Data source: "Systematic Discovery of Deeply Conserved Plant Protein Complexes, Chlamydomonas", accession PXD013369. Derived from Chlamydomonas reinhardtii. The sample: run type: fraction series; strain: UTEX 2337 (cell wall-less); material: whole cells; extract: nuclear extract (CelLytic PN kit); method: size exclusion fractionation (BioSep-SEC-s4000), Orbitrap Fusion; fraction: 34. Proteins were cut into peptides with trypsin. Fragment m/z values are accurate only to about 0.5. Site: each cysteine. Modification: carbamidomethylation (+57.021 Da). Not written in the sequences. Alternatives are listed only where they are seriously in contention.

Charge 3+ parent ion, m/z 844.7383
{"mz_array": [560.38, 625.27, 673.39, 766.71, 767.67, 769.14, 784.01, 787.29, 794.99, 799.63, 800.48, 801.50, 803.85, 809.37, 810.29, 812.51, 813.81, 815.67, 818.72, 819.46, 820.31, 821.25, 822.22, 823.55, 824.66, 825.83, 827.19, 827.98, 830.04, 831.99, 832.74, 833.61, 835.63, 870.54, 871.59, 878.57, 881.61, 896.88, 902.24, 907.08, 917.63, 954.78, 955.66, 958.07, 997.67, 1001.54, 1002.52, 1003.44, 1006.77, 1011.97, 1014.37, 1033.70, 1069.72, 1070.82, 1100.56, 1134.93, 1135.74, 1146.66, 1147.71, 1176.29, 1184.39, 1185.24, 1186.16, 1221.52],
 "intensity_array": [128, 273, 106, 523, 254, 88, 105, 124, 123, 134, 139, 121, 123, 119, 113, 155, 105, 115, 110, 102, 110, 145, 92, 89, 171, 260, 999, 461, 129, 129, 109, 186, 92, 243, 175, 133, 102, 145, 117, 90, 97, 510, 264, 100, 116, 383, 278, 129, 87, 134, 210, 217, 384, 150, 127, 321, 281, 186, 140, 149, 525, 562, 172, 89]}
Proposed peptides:
  FLALDPAAAYITGQVYNVDGGMVM[Oxidation] [85%]
  FLALDPAAAYITGQVYNVDGGM[Oxidation]VM [5%]
The fragments leave the site open.
Mass error: -5.7 ppm
Matched intensity: 31%
Bond coverage: 9 of 23
Organism: Chlamydomonas reinhardtii
Order not shown by the fragments: F1-D5, P6-A9, Y10-I11, T12-Q14, Y16-V18, G20-M22
Assignments for the first candidate:
560.38	b5
625.27	y6
766.71	b15^2+
870.54	b9
871.59	b9 isotope
954.78	b18^2+
1001.54	y9
1002.52	y9 isotope
1011.97	b19^2+
1100.56	y10
1134.93	b22^2+
1146.66	b11
1147.71	b11 isotope
1184.39	b23^2+